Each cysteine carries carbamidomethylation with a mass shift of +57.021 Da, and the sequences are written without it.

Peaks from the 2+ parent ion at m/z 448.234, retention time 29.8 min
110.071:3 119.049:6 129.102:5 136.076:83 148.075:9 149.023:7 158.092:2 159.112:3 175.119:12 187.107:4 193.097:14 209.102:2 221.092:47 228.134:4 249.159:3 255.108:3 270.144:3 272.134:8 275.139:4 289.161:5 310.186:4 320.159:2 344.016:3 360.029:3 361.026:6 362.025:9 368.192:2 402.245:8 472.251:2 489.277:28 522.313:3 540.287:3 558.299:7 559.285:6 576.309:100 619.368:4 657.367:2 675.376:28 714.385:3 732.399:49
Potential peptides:
  YGVSSLNR, almost certain, 99%
Calculated mass: 894.4559 Da; Matched intensity: 84%; Cleavages seen: 7 of 7; Organism: Homo sapiens; Observed mass: 894.453 Da; Order not fixed by the main ion series: none
Assigned peaks: 576.309: y5, 136.076: Imm-Y, 732.399: y7, 221.092: b2, 489.277: y4, 675.376: y6, 193.097: a2, 175.119: y1, 272.134: y2-NH3, 402.245: y3, 558.299: y5-H2O, 559.285: y5-NH3, 289.161: y2, 187.107: internal VS, 228.134: internal LN, 714.385: y7-H2O, 159.112: internal VS-CO, 158.092: y1-NH3, 472.251: y4-NH3, 320.159: b3, 657.367: y6-H2O

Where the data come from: Sample species: Homo sapiens. Fragmentation mode: HCD.